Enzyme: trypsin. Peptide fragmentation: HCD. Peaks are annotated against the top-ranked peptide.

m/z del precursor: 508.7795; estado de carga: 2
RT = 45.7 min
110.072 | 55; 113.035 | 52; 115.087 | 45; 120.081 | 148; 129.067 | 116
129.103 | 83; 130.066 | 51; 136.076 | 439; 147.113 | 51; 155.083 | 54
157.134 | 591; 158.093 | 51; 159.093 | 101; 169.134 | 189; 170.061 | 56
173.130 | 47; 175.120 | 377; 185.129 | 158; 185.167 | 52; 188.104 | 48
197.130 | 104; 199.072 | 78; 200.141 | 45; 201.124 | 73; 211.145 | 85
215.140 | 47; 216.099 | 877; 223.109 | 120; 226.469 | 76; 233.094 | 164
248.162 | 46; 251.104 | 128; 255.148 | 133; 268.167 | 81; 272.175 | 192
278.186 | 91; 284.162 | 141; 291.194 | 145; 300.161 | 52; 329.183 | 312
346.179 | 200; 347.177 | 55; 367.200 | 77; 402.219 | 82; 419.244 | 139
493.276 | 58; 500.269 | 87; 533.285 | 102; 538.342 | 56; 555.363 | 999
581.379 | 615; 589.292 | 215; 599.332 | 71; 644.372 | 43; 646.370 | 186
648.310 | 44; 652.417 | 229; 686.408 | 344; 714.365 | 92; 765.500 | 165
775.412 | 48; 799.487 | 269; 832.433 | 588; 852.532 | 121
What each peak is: 175.120 y1, 419.244 y3, 533.285 y4, 646.370 y5, 775.412 y6, 832.433 y7, 185.129 b2, 158.093 y1-NH3, 402.219 y3-NH3, 157.134 a2, 500.269 precursor-NH3(2+), 120.081 imm(F)
Match: ALGELNPFR 99%
Mods: none | Formula: C46H73N13O13 | Calculated mass: 1015.5451 Da | Backbone bonds with an ion: 6 of 8 | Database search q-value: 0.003 | Measured neutral mass: 1015.544 Da | Residues the ladder does not order: A1-L2, P7-F8
Likely interfering peptide: YSLAPLVPR, 2+, precursor 508.30. Ions: 251.104 b2, 272.175 y2, 581.379 y5, 652.417 y6, 765.500 y7, 852.532 y8